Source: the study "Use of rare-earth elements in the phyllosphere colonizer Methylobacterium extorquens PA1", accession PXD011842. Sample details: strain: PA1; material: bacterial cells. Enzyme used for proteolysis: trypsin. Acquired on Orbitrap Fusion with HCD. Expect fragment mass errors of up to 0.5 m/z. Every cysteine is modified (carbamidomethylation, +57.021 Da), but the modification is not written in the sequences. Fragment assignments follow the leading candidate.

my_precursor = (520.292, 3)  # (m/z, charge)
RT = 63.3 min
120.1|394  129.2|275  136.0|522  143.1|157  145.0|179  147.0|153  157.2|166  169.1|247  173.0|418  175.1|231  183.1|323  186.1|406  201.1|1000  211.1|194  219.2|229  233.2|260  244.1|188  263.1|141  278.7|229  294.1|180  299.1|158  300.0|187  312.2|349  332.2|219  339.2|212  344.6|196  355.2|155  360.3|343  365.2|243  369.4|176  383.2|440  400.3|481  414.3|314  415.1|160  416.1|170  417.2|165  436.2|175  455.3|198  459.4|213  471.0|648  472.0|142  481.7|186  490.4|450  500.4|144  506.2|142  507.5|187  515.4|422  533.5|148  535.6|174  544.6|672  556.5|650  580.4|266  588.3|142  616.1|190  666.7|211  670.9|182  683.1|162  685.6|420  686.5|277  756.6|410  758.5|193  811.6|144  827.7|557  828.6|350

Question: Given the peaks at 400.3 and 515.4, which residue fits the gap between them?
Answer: The match is aspartate (D): gap 115.1, residue mass 115.0.

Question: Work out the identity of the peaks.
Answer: 175.1 = y1+, 400.3 = y3+, 515.4 = y4+, 685.6 = y6+, 756.6 = y7+, 827.7 = y8+, 414.3 = y8++, 471.0 = y9++, 544.6 = y10++, 201.1 = a2+, 120.1 = imm F, 828.6 = y8+ 13C

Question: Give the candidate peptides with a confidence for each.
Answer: EVTAAFLAAGIDPKR, probability 99%

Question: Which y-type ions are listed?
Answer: y1, y3, y4, y6, y7, y8, y9 and y10.

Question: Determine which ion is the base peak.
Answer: m/z 201.1 represents a2+, namely the first 2 residues (EV), charge 1+, minus CO.

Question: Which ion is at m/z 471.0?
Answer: For m/z 471.0, the assignment is y9++: the last 9 residues (LAAGIDPKR), charge 2+.

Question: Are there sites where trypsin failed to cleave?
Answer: Missed sites: 1, after K14.